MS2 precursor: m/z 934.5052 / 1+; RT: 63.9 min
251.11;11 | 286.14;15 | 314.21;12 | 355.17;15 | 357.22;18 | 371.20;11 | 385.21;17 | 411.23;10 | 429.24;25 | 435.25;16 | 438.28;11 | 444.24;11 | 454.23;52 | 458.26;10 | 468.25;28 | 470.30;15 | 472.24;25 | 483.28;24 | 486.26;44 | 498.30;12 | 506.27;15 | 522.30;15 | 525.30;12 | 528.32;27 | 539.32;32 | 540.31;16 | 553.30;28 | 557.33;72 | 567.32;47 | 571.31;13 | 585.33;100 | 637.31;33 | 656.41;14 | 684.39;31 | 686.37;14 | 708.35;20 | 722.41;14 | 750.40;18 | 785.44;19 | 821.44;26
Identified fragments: y2 +TM 251.11, y5 +GVV 506.27, b3 +SLL 314.21, b4 +D 429.24, b5 +G 486.26, b6 +V 585.33, b7 +V 684.39, b8 +T 785.44, b4-H2O 411.23, b5-H2O 468.25, b6-H2O 567.32, a5 458.26, a6 557.33, a7 656.41, int LDG 286.14, int GVVT 357.22, int DGVV 371.20, int LDGV 385.21
Call: SLLDGVVTM, probability 99%
Mods: none | Protein match: A-kinase anchor protein 9 (AKAP9, Q99996) | Organism: Homo sapiens | Observed mass: 933.498 Da

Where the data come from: Source species: Homo sapiens. Sample conditions: material: pancreatic islets; clinical group: non-diabetic donor; treatment: none (untreated); extract: HLA class I-bound peptides (W6/32 immunoprecipitation). Note that the peptides were measured with no protease digestion. MS instrument: timsTOF SCP.